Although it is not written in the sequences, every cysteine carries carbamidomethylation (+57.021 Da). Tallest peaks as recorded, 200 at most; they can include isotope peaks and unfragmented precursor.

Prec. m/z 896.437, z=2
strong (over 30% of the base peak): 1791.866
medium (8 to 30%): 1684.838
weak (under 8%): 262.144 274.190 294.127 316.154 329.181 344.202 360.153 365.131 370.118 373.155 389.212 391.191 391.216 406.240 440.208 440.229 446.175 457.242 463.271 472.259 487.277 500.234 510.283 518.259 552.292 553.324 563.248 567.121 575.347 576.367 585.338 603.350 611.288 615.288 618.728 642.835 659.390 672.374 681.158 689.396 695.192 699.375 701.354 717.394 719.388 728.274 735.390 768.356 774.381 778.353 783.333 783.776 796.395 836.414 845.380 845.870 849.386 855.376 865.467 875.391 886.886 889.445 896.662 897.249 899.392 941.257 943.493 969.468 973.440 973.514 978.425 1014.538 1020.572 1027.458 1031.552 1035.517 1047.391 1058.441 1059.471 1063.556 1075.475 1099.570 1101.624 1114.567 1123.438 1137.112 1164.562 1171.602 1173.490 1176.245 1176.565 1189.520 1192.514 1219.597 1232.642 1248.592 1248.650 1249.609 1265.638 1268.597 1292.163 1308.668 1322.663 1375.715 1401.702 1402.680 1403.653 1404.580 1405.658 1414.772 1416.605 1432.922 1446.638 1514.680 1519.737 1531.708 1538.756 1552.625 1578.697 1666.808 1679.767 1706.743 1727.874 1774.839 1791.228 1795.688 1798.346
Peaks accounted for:
y3+	391.191
y5+	615.288
y6+	778.353
y7+	849.386
y8+	978.425
y9+	1075.475
y10+	1189.520
y11+	1403.653
y12+	1531.708
b3+	389.212
b4+	603.350
b5+	717.394
b7+	943.493
b8+	1014.538
b11+	1401.702
b11++	701.354
y9-NH3+	1058.441
y12-NH3+	1514.680
b4-H2O+	585.338
b5-H2O+	699.375
a5+	689.396
prec+	1791.866
Call: LFQK[+86.0368]NPEAYSHSER - 40%
Precursor neutral mass: 1790.859 Da

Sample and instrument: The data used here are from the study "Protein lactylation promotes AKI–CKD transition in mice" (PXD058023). Sample species: Mus musculus. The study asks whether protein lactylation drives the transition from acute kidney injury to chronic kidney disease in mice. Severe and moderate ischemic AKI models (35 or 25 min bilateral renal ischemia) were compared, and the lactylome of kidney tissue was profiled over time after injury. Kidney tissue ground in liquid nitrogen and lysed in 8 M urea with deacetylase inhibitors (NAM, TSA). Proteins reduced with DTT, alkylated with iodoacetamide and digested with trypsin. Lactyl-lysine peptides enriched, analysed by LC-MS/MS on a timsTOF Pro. Enzyme: trypsin. Data were collected on timsTOF Pro. Note that fragments of known charge are reported as if singly charged.